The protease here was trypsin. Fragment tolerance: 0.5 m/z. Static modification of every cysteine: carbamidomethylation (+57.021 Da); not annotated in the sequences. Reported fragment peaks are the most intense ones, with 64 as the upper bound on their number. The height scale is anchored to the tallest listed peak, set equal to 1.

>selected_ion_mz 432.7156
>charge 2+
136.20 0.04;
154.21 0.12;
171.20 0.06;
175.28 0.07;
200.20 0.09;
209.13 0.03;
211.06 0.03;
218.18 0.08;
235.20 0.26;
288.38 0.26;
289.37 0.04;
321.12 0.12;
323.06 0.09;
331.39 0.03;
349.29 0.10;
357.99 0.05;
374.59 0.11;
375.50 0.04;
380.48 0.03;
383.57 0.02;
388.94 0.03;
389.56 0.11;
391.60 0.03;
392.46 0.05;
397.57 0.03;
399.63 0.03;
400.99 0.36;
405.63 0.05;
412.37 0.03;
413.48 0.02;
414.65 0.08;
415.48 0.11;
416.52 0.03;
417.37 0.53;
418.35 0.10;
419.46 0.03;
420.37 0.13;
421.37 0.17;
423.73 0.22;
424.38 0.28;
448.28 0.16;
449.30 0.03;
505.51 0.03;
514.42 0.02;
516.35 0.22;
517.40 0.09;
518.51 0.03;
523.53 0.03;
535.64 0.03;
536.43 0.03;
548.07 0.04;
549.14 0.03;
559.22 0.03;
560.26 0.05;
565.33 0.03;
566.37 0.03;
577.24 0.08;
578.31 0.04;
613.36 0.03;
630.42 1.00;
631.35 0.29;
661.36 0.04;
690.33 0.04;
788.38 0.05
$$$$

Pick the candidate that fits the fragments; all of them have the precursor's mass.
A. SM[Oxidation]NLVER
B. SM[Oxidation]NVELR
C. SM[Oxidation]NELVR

Choice B, SM[Oxidation]NVELR. The b and y ion matches total 7 for A, 11 for B and 7 for C.

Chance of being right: 99%
Peak assignments:
| m/z | ion |
|---|---|
| 175.28 | y1 |
| 235.20 | b2 |
| 288.38 | y2 |
| 321.12 | a3 |
| 349.29 | b3 |
| 389.56 | y6++ |
| 417.37 | y3 |
| 418.35 | y3 isotope |
| 423.73 | precursor-H2O++ |
| 448.28 | b4 |
| 449.30 | b4 isotope |
| 516.35 | y4 |
| 517.40 | y4 isotope |
| 559.22 | b5-H2O |
| 560.26 | b5-NH3 |
| 577.24 | b5 |
| 578.31 | b5 isotope |
| 630.42 | y5 |
| 631.35 | y5 isotope |
| 690.33 | b6 |